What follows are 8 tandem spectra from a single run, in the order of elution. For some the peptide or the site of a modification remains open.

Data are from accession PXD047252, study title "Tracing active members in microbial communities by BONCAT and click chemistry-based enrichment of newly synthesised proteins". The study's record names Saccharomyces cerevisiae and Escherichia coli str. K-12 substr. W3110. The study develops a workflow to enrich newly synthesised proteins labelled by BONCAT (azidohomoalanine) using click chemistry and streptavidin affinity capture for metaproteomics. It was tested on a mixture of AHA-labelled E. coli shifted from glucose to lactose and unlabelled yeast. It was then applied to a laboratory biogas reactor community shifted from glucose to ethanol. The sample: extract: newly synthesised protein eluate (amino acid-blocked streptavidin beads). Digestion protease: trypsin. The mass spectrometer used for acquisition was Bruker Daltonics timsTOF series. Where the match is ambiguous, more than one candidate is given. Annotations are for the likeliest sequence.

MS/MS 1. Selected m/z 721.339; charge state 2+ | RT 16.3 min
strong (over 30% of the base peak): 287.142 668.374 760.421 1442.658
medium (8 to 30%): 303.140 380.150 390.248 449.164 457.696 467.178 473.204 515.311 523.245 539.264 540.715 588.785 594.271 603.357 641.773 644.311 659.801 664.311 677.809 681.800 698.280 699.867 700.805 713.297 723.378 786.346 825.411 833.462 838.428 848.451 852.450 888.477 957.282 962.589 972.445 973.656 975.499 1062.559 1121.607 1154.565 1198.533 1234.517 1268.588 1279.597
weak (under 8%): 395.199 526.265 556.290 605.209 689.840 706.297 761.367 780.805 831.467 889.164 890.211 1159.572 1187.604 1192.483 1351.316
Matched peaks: 380.150 b3 | 449.164 b4-18 | 467.178 b4 | 515.311 y5 | 760.421 y8 | 831.467 y9 | 888.477 y10 | 975.499 y11 | 1062.559 y12 | 1159.572 y13-18
Proposed sequence: YTDSSGAASSPTAVK
Certainty: 90%
Alternative assignments: n/a
Cleavages seen: 6 of 14
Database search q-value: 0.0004
Stretches of unproven order: Y1-D3, A8-S10, P11-K15

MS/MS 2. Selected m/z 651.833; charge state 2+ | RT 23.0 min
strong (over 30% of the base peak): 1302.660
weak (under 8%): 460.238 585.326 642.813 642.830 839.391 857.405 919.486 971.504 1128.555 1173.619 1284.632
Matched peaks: 585.326 b5 | 642.830 parent-18(2+) | 857.405 y7-17 | 1128.555 b10 | 1173.619 y10 | 1302.660 parent
Proposed sequence: ESVIREEGVER
Certainty: 90%
Alternative assignments: n/a
Cleavages seen: 3 of 10
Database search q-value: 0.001
Stretches of unproven order: S2-R5, E6-E10

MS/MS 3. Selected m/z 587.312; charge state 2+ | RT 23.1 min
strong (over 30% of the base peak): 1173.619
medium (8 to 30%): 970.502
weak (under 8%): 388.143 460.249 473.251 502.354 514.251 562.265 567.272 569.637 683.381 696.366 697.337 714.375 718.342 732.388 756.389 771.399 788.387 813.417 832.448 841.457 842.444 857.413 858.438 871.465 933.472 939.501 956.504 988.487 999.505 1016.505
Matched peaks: 460.249 y4 | 696.366 b6-18 | 714.375 b6 | 771.399 b7 | 857.413 y7-17 | 999.505 b9 | 1173.619 parent
Proposed sequence: SVIREEGVER
Certainty: 90%
Alternative assignments: n/a
Cleavages seen: 3 of 9
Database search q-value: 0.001
Stretches of unproven order: S1-E6, V8-E9

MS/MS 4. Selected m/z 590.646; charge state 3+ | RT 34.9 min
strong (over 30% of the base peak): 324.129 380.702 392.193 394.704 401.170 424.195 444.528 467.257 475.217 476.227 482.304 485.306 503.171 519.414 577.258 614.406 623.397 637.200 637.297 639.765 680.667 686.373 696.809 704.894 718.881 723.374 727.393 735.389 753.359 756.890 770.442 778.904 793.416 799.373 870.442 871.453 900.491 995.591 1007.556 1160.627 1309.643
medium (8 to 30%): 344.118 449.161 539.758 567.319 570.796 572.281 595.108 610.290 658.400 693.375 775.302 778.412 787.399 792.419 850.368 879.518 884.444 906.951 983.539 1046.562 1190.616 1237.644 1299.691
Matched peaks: 577.258 b5 | 610.290 y7 | 723.374 y8 | 756.890 b14(2+) | 787.399 b7 | 870.442 y9 | 1160.627 b10
Proposed sequence: FKDEGPILFIHTGGAPA
Certainty: 90%
Alternative assignments: n/a
Cleavages seen: 6 of 16
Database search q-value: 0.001
Stretches of unproven order: F1-G5, P6-I7, H11-G14, A15-A17

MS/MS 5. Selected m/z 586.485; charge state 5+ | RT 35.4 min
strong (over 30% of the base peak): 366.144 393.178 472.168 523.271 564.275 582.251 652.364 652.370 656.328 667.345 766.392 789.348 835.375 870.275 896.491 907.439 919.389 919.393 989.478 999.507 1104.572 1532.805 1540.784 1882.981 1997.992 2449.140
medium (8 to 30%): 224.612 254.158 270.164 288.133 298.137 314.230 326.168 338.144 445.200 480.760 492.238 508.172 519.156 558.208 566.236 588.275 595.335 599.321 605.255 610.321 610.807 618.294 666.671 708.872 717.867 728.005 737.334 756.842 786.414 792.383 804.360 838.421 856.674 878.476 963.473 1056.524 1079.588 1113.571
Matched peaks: 288.133 b3 | 326.168 int(DPI) | 338.144 int(HAE) | 393.178 int(GSFT) | 595.335 y5 | 599.321 y16(3+) | 605.255 b6 | 652.364 y6 | 666.671 y18(3+) | 708.872 y13(2+) | 878.476 y8-17 | 999.507 y18(2+) | 1104.572 y20(2+) | 1882.981 y17 | 1997.992 y18
Proposed sequence: MVGTTDDPIDSLEHHAEIAKDGSFTIK via the M+1 peak
Certainty: 90%
Alternative assignments: n/a
Cleavages seen: 9 of 26
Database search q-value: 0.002
Stretches of unproven order: M1-G3, T4-D6, P8-I9, L12-H14, H15-D21, S23-K27

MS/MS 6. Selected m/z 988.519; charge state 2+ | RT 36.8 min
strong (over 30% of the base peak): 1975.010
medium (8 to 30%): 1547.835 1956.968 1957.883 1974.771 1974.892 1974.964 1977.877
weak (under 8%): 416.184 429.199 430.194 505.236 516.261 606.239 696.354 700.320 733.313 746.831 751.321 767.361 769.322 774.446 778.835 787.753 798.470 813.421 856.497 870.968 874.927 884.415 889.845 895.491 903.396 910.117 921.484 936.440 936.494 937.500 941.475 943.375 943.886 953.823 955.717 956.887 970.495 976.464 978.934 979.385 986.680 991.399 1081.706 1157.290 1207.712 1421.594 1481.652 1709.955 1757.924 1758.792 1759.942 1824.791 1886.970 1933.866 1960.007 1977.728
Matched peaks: 429.199 b4 | 751.321 b7-18 | 769.322 b7 | 798.470 y7 | 870.968 b17-17(2+) | 895.491 y17(2+) | 1207.712 y12 | 1547.835 y15 | 1757.924 b17 | 1886.970 b18
Proposed sequence: EGIEPDQPGVVGPIKQIEA
Certainty: 50%
Alternative assignments: n/a

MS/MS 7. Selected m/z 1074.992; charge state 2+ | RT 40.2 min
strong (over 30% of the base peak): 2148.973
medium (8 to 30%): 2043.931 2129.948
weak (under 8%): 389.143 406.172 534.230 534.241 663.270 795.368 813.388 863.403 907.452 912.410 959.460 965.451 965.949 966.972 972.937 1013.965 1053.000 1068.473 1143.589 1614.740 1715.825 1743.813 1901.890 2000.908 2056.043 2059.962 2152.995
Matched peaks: 389.143 y3-17 | 406.172 y3 | 534.230 y5 | 663.270 y6 | 863.403 b18-18(2+) | 959.460 b10 | 965.451 b19(2+) | 972.937 y19(2+) | 1013.965 b20-17(2+) | 1143.589 b12 | 1715.825 a18 | 1743.813 b18 | 2043.931 b20 | 2148.973 parent
Proposed sequence: FGSSISGSHVAIDDIEGAWNS
Certainty: 90%
Alternative assignments: n/a
Cleavages seen: 8 of 20
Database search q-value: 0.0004
Stretches of unproven order: F1-G2, S3-V10, A11-I12, D13-I15, G17-A18

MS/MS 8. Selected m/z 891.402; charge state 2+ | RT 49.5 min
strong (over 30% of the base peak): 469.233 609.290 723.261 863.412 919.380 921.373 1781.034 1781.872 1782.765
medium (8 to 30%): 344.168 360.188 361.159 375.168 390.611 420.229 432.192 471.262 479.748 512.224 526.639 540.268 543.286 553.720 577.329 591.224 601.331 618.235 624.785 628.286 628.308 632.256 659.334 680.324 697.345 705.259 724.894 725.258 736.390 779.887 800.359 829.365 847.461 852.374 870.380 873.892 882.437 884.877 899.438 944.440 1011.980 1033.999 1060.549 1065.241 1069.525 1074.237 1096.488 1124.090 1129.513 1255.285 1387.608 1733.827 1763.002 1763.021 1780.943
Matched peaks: 361.159 b3 | 432.192 b4 | 540.268 int(PIEEA) | 705.259 b6-18 | 723.261 b6 | 863.412 y8 | 919.380 b8 | 1129.513 b10 | 1387.608 b12
Proposed sequence: C(+57.02)TVAC(+57.02)MPVPIEEASAF
Certainty: 80%
Alternative assignments: n/a